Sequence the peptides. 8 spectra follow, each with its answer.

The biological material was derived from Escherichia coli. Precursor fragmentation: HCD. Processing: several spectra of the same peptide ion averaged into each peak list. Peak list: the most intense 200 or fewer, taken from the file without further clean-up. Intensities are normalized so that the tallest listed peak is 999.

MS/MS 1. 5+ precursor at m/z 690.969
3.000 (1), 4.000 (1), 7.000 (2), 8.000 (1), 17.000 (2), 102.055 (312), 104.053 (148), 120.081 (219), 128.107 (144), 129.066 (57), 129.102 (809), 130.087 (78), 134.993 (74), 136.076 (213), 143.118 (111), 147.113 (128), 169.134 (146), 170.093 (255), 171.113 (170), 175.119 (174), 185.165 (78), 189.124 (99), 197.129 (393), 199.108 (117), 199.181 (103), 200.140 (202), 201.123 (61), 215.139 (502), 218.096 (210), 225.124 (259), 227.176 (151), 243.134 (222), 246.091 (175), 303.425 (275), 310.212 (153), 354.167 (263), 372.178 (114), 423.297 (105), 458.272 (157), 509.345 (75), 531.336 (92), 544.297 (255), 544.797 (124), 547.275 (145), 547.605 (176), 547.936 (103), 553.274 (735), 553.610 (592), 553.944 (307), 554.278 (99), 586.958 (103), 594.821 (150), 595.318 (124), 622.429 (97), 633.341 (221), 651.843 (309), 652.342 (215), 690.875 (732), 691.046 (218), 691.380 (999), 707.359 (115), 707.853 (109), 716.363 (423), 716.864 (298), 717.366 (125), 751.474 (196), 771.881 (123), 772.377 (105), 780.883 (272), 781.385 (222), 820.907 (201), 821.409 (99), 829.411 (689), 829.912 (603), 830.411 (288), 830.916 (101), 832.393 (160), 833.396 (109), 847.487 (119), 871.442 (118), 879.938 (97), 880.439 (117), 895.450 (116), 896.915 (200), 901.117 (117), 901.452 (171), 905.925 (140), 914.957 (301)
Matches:
1. AKPVLLEPIM[Oxidation]KVEVETPEENTGDVIGDLSRR (90%)
PTMs: oxidation on M10
Source protein: Elongation factor G (fusA, P0A6M8)
Position in protein: 608-638
Taxon: Escherichia coli
Assigned peaks: {"553.274": "y15^3", "829.411": "y15^2", "829.912": "y15^2+i", "553.610": "y15^3+i", "716.363": "y13^2", "102.055": "immonium E", "651.843": "y12^2", "553.944": "y15^3+2i", "716.864": "y13^2+i", "830.411": "y15^2+2i", "780.883": "y14^2", "544.297": "y10^2", "781.385": "y14^2+i", "652.342": "y12^2+i", "200.140": "b2", "751.474": "b7", "175.119": "y1", "458.272": "y8^2", "310.212": "internal PVL", "594.821": "y11^2", "104.053": "immonium M", "717.366": "y13^2+2i", "595.318": "y11^2+i", "544.797": "y10^2+i", "771.881": "y14-H2O^2", "880.439": "y16^2+i", "707.359": "y13-H2O^2", "707.853": "y13-H2O^2+i", "772.377": "y14-H2O^2+i", "423.297": "internal PVLL", "586.958": "y16^3", "830.916": "y15^2+3i", "554.278": "y15^3+3i", "879.938": "y16^2", "622.429": "b6", "531.336": "y4", "509.345": "b5"}

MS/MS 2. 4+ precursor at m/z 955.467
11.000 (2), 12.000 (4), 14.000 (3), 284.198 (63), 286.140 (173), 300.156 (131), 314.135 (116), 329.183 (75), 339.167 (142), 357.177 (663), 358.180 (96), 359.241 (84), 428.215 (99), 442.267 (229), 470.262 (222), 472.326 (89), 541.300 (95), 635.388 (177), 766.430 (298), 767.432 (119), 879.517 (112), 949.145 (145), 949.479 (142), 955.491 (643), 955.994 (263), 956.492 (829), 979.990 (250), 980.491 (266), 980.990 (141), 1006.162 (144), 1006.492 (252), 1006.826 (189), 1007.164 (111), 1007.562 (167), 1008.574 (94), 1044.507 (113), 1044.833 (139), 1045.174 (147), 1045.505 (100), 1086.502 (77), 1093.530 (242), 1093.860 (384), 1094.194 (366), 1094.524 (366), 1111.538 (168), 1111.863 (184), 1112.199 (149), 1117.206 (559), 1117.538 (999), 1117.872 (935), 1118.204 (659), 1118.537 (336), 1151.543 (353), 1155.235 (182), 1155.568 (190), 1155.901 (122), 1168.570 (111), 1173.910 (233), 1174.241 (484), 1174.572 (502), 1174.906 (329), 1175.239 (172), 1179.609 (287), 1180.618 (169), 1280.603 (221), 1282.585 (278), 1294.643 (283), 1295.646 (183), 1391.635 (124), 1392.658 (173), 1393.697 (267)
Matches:
1. ADLGIAFDGDGDRVIMVDHEGNKVDGDQIMYIIAR (90%)
PTMs: none
Source protein: Phosphoglucosamine mutase (glmM, P31120)
Position in protein: 234-268
Taxon: Escherichia coli
Assigned peaks: {"1117.538": "y30^3+i", "1117.872": "y30^3+2i", "357.177": "b4", "1118.204": "y30^3+3i", "1117.206": "y30^3", "1174.572": "y32^3+2i", "1174.241": "y32^3+i", "1093.860": "y29^3+i", "1094.194": "y29^3+2i", "1094.524": "y29^3+3i", "1174.906": "y32^3+3i", "766.430": "y6", "1179.609": "y10", "1294.643": "y11", "980.491": "y17^2+i", "1006.492": "y27^3+i", "979.990": "y17^2", "1093.530": "y29^3", "1173.910": "y32^3", "442.267": "a5", "470.262": "b5", "1006.826": "y27^3+2i", "1295.646": "y11+i", "635.388": "y5", "286.140": "internal DLG", "1180.618": "y10+i", "1007.562": "y8", "1045.174": "y28^3+2i", "1006.162": "y27^3", "339.167": "b4-H2O", "980.990": "y17^2+2i", "1044.833": "y28^3+i", "300.156": "b3", "767.432": "y6+i", "1044.507": "y28^3", "879.517": "y7", "1007.164": "y27^3+3i", "1045.505": "y28^3+3i", "358.180": "b4+i", "541.300": "b6", "1008.574": "y8+i", "472.326": "y4", "359.241": "y3", "329.183": "a4", "284.198": "internal LGI"}

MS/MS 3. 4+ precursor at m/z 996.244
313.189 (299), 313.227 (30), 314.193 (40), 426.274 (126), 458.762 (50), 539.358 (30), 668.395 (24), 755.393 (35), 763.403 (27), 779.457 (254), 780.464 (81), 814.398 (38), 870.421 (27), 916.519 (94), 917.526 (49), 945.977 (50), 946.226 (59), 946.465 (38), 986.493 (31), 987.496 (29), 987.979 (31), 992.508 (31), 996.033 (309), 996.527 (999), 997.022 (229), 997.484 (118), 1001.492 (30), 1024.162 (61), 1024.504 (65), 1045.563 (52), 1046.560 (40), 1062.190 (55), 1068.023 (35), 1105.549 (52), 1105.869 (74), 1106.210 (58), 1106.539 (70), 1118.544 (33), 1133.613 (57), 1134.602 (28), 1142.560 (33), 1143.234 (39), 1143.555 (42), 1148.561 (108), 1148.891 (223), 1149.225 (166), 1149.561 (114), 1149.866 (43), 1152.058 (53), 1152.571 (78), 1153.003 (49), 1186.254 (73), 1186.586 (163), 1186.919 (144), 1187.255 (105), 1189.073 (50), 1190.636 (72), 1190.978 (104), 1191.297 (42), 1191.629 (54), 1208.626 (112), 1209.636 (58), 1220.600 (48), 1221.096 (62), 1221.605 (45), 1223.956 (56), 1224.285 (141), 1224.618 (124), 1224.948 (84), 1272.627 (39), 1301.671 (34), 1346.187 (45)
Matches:
1. ALQLIEMLNEHHIHGLMYVDDAMVYEHPTGHVIR (90%)
PTMs: none
Source protein: Pyridoxal phosphate phosphatase YbhA (ybhA, P21829)
Position in protein: 90-123
Taxon: Escherichia coli
Assigned peaks: {"313.189": "b3", "779.457": "y7", "1148.891": "y29^3+i", "1149.225": "y29^3+2i", "1186.586": "y30^3+i", "1186.919": "y30^3+2i", "1224.285": "y31^3+i", "426.274": "b4", "1224.618": "y31^3+2i", "1149.561": "y29^3+3i", "1208.626": "y10", "1148.561": "y29^3", "1187.255": "y30^3+3i", "916.519": "y8", "1224.948": "y31^3+3i", "780.464": "y7+i", "1152.571": "y20^2+i", "1105.869": "y28^3+i", "1186.254": "y30^3", "1190.636": "y10-H2O", "1106.539": "y28^3+3i", "1024.504": "y26^3+i", "1221.096": "y21^2+i", "1024.162": "y26^3", "1209.636": "y10+i", "1106.210": "y28^3+2i", "1223.956": "y31^3", "1191.629": "y10-H2O+i", "1152.058": "y20^2", "1045.563": "y9", "1105.549": "y28^3", "458.762": "y8^2", "917.526": "y8+i", "1220.600": "y21^2", "1221.605": "y21^2+2i", "314.193": "b3+i", "1046.560": "y9+i", "1272.627": "b22^2", "755.393": "y13^2", "1001.492": "y17^2", "539.358": "b5", "763.403": "b13-NH3^2", "870.421": "y15^2", "668.395": "b6"}

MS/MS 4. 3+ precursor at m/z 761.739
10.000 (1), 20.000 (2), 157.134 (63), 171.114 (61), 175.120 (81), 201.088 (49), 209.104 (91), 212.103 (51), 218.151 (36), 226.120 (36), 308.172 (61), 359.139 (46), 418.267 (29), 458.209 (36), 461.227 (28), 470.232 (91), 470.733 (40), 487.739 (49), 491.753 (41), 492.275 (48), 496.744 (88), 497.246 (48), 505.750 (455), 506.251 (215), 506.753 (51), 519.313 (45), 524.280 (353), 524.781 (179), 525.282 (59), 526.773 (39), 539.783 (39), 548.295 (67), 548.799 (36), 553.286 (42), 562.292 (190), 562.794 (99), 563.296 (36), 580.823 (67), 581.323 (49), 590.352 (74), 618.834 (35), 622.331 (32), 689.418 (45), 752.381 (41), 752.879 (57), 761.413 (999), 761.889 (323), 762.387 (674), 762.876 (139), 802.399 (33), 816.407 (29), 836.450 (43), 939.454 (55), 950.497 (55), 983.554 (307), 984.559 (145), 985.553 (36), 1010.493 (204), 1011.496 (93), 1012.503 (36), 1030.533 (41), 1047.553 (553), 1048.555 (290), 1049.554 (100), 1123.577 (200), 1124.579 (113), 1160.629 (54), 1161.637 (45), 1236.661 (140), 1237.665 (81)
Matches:
1. AHVKGESTEALLPNM[Oxidation]VATSLAK (99%)
PTMs: oxidation on M15
Source protein: Glycine--tRNA ligase beta subunit (glyS, P00961)
Position in protein: 120-141
Taxon: Escherichia coli
Assigned peaks: {"1047.553": "y10", "505.750": "b10^2", "524.280": "y10^2", "983.554": "y10-CH4SO", "1048.555": "y10+i", "506.251": "b10^2+i", "1010.493": "b10", "1123.577": "b11", "562.292": "b11^2", "524.781": "y10^2+i", "984.559": "y10-CH4SO+i", "1236.661": "b12", "1124.579": "b11+i", "1049.554": "y10+2i", "562.794": "b11^2+i", "1011.496": "b10+i", "470.232": "b9^2", "209.104": "b2", "496.744": "b10-H2O^2", "1237.665": "b12+i", "590.352": "y6", "580.823": "y11^2", "308.172": "b3", "171.114": "internal VA", "525.282": "y10^2+2i", "939.454": "b9", "950.497": "y9", "1160.629": "y11", "506.753": "b10^2+2i", "212.103": "internal PN", "581.323": "y11^2+i", "201.088": "internal EA", "497.246": "b10-H2O^2+i", "492.275": "y10-CH4SO^2", "359.139": "internal PNM[Oxidation]", "519.313": "y5", "1161.637": "y11+i", "689.418": "y7", "836.450": "y8", "553.286": "b11-H2O^2", "1030.533": "y10-NH3", "470.733": "b9^2+i", "985.553": "y10-CH4SO+2i", "563.296": "b11^2+2i", "458.209": "internal PNM[Oxidation]V", "1012.503": "b10+2i", "218.151": "y2", "618.834": "b12^2", "622.331": "b6", "418.267": "y4", "461.227": "b9-H2O^2"}

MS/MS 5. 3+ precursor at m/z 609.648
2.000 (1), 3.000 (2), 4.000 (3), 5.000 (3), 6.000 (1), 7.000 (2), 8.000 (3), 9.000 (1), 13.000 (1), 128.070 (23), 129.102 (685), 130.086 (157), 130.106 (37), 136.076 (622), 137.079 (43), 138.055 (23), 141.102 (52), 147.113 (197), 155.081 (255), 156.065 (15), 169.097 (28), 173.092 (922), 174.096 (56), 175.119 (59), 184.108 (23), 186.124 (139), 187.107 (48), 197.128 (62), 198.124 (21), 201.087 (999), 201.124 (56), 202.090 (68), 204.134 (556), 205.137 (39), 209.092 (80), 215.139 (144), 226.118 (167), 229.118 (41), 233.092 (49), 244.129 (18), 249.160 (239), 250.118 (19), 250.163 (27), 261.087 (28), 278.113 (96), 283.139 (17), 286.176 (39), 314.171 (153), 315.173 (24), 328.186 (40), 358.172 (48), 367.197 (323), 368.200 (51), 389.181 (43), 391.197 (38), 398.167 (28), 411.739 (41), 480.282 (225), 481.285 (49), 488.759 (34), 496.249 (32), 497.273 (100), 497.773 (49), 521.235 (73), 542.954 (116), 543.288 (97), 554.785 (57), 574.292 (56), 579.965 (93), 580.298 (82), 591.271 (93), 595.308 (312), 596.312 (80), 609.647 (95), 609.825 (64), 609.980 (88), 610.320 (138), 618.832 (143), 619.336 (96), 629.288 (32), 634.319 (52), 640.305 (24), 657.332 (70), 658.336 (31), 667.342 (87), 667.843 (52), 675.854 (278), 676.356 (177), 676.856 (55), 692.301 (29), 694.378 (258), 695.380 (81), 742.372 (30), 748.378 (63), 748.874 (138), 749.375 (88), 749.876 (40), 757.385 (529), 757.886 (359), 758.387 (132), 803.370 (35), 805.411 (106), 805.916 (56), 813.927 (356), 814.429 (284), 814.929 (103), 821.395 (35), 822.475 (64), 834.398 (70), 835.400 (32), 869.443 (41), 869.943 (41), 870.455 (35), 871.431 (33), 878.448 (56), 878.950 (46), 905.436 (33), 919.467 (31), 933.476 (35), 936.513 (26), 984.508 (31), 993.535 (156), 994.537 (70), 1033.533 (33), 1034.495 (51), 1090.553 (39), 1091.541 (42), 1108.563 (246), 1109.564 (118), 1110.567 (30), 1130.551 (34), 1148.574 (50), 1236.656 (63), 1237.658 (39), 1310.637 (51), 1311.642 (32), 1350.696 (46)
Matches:
1. AEIYNKDGNKVDLYGK (99%)
PTMs: none
Source protein: Outer membrane porin F (ompF, P02931)
Position in protein: 23-38
Taxon: Escherichia coli
Assigned peaks: {"201.087": "b2", "173.092": "a2", "129.102": "y1-H2O", "136.076": "immonium Y", "204.134": "y2", "757.385": "y13^2", "757.886": "y13^2+i", "813.927": "y14^2", "367.197": "y3", "595.308": "y5", "814.429": "y14^2+i", "675.854": "y12^2", "694.378": "y6", "1108.563": "y10", "480.282": "y4", "147.113": "y1", "676.356": "y12^2+i", "130.086": "y1-NH3", "993.535": "y9", "314.171": "b3", "618.832": "y11^2", "186.124": "y2-H2O", "610.320": "prec^3+2i", "748.874": "y13-NH3^2", "758.387": "y13^2+2i", "1109.564": "y10+i", "542.954": "y14^3", "805.411": "y14-NH3^2", "814.929": "y14^2+2i", "497.273": "y9^2", "543.288": "y14^3+i", "278.113": "internal YN", "619.336": "y11^2+i", "609.647": "prec^3", "591.271": "b5", "609.980": "prec^3+i", "749.375": "y13-NH3^2+i", "667.342": "y12-NH3^2", "695.380": "y6+i", "596.312": "y5+i", "521.235": "internal YNKD", "834.398": "b7", "994.537": "y9+i", "202.090": "b2+i", "822.475": "y7", "1236.656": "y11", "748.378": "y13-H2O^2", "554.785": "y10^2", "201.124": "internal DL-CO", "174.096": "a2+i", "805.916": "y14-NH3^2+i", "878.448": "y15^2", "676.856": "y12^2+2i", "667.843": "y12-NH3^2+i", "368.200": "y3+i", "497.773": "y9^2+i", "481.285": "y4+i", "187.107": "y2-NH3", "358.172": "internal NKD", "878.950": "y15^2+i", "1350.696": "y12", "137.079": "immonium Y+i", "1091.541": "y10-NH3", "411.739": "y7^2", "229.118": "internal DL", "869.943": "y15-H2O^2+i", "869.443": "y15-H2O^2", "328.186": "internal VDL", "749.876": "y13-NH3^2+2i", "286.176": "a3", "1237.658": "y11+i", "1090.553": "y10-H2O", "205.137": "y2+i", "391.197": "internal IYN", "130.106": "y1-H2O+i", "870.455": "y15-H2O^2+2i", "488.759": "y9-NH3^2", "835.400": "b7+i", "1110.567": "y10+2i", "936.513": "y8", "315.173": "b3+i", "250.118": "internal YN-CO", "244.129": "internal KD"}

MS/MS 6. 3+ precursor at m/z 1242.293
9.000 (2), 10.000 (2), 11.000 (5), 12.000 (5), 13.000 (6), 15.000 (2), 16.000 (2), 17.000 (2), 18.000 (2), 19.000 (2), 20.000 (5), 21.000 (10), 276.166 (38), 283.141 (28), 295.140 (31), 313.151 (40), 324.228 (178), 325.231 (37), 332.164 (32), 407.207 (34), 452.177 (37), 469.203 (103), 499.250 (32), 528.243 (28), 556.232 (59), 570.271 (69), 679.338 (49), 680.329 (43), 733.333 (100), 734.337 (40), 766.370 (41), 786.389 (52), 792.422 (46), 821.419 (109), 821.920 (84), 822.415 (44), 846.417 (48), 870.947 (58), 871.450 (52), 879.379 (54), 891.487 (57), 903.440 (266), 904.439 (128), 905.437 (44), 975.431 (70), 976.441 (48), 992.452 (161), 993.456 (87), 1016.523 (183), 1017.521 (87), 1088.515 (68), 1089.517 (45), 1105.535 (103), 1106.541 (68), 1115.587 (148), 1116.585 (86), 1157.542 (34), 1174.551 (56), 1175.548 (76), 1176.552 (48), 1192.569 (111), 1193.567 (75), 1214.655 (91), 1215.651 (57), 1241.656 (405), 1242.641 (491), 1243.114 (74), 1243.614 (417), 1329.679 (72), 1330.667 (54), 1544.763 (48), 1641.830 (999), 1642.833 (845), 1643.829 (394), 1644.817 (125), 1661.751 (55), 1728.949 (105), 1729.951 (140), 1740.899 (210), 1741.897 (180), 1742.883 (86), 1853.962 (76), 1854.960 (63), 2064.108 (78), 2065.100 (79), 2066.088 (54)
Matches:
1. ALM[Oxidation]MSTNNILSPAN[Deamidated]GEPIIVPSQDVVLGLYYMTR (90%)
2. ALMM[Oxidation]STNNILSPAN[Deamidated]GEPIIVPSQDVVLGLYYMTR (10%)
The peaks do not settle the modification site.
PTMs: oxidation on M3 and deamidation on N14
Source protein: DNA-directed RNA polymerase subunit beta' (rpoC, P0A8T7)
Position in protein: 482-515
Taxon: Escherichia coli
Assigned peaks under the best match: {"1641.830": "y14", "1642.833": "y14+i", "1643.829": "y14+2i", "903.440": "y7", "1740.899": "y15", "1016.523": "y8", "1741.897": "y15+i", "324.228": "internal PII", "992.452": "b9", "1115.587": "y9", "904.439": "y7+i", "1644.817": "y14+3i", "1192.569": "b11", "821.419": "y14^2", "1105.535": "b10", "733.333": "y5", "1214.655": "y10", "1017.521": "y8+i", "993.456": "b9+i", "1116.585": "y9+i", "1742.883": "y15+2i", "821.920": "y14^2+i", "2065.100": "y18+i", "2064.108": "y18", "1175.548": "b11-NH3", "1193.567": "b11+i", "1329.679": "y11", "975.431": "b9-NH3", "570.271": "y4", "1106.541": "b10+i", "1088.515": "b10-NH3", "870.947": "y15^2", "1215.651": "y10+i", "1174.551": "b11-H2O", "1661.751": "b16", "2066.088": "y18+2i", "1330.667": "y11+i", "871.450": "y15^2+i", "1176.552": "b11-NH3+i", "1544.763": "y13", "846.417": "y6", "976.441": "b9-NH3+i", "1089.517": "b10-NH3+i", "822.415": "y14^2+2i", "905.437": "y7+2i", "734.337": "y5+i", "313.151": "internal PSQ", "276.166": "y2", "325.231": "internal PII+i", "407.207": "y3", "332.164": "b3", "295.140": "internal PSQ-H2O"}

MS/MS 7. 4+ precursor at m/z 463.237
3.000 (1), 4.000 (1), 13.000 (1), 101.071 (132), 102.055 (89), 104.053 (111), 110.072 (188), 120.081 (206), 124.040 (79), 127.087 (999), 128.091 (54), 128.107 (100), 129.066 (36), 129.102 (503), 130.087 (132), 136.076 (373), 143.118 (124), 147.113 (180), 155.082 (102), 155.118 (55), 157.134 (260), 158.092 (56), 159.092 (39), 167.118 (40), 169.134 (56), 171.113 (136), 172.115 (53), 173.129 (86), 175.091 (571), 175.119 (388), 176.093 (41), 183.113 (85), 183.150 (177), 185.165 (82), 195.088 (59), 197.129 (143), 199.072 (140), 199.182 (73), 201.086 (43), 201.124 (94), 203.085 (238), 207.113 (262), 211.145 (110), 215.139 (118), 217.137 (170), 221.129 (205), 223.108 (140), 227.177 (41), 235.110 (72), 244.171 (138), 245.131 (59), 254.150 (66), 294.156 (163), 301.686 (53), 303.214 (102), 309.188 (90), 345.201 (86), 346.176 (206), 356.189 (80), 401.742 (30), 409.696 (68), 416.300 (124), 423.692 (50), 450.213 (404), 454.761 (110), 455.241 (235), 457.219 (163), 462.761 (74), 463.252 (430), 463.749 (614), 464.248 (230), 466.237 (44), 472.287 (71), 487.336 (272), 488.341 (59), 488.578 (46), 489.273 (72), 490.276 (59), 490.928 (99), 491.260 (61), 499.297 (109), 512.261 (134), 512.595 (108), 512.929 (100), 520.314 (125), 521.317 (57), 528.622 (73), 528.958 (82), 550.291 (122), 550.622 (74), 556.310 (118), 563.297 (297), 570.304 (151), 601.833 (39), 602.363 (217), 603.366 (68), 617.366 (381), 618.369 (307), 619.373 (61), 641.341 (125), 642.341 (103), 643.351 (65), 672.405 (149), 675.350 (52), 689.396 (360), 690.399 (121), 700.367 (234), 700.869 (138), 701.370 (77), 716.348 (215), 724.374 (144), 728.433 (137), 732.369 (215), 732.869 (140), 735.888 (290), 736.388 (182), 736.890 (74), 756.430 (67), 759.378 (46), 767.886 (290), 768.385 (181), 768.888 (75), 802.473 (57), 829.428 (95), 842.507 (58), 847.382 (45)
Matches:
1. AMLANM[Oxidation]RDELSDALKR (99%)
PTMs: oxidation on M6
Source protein: Nus factor SuhB (suhB, P0ADG4)
Position in protein: 252-267
Taxon: Escherichia coli
Assigned peaks: {"175.091": "a2", "175.119": "y1", "689.396": "y6", "767.886": "y13^2", "735.888": "y13-CH4SO^2", "487.336": "y4", "203.085": "b2", "700.367": "y12-CH4SO^2", "602.363": "y5", "732.369": "y12^2", "736.388": "y13-CH4SO^2+i", "768.385": "y13^2+i", "732.869": "y12^2+i", "244.171": "y4^2", "700.869": "y12-CH4SO^2+i", "512.261": "y13^3", "416.300": "y3", "690.399": "y6+i", "104.053": "immonium M", "512.595": "y13^3+i", "303.214": "y2", "512.929": "y13^3+2i", "102.055": "immonium E", "345.201": "y6^2", "701.370": "y12-CH4SO^2+2i", "768.888": "y13^2+2i", "736.890": "y13-CH4SO^2+2i", "603.366": "y5+i", "643.351": "y11-CH4SO^2", "488.341": "y4+i", "802.473": "y7", "158.092": "y1-NH3", "301.686": "y5^2", "675.350": "y11^2", "488.578": "y12^3", "759.378": "y13-NH3^2", "176.093": "a2+i", "601.833": "y10^2", "401.742": "y7^2"}

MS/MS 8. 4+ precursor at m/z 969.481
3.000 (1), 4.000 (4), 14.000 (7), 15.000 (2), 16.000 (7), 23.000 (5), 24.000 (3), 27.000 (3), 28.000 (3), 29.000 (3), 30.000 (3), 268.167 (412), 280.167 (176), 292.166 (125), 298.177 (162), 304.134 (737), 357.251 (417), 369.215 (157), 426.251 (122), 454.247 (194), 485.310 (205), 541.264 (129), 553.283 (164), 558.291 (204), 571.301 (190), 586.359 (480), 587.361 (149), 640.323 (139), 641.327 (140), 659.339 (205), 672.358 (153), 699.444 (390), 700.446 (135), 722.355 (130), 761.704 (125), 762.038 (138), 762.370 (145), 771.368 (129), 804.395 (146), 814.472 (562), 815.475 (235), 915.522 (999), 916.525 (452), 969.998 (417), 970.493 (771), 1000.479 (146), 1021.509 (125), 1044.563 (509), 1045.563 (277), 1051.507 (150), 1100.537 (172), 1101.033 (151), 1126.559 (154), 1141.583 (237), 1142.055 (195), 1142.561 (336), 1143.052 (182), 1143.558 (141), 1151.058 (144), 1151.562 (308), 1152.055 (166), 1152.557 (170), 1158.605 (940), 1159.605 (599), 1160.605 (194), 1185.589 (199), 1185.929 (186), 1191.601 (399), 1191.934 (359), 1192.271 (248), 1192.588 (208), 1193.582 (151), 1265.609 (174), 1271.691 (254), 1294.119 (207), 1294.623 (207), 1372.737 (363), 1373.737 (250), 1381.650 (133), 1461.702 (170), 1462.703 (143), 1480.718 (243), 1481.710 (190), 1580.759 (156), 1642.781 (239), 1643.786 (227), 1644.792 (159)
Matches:
1. AMTPVAWWMLHEETVYKGGDTVTLNETDLTQIPK (90%)
PTMs: none
Source protein: Acid stress chaperone HdeB (hdeB, P0AET2)
Position in protein: 49-82
Taxon: Escherichia coli
Assigned peaks: {"915.522": "y8", "1158.605": "y10", "304.134": "b3", "1159.605": "y10+i", "814.472": "y7", "1044.563": "y9", "586.359": "y5", "916.525": "y8+i", "357.251": "y3", "268.167": "internal PVA", "699.444": "y6", "1372.737": "y12", "1045.563": "y9+i", "1271.691": "y11", "1373.737": "y12+i", "1480.718": "b26^2", "1141.583": "y10-NH3", "815.475": "y7+i", "1294.119": "b23-NH3^2", "1294.623": "b23-NH3^2+i", "485.310": "y4", "454.247": "internal PVAW", "1160.605": "y10+2i", "280.167": "internal TPV-H2O", "553.283": "b6-H2O", "298.177": "internal TPV", "369.215": "internal TPVA", "587.361": "y5+i", "640.323": "internal PVAWW", "700.446": "y6+i", "771.368": "internal PVAWWM", "292.166": "internal YK"}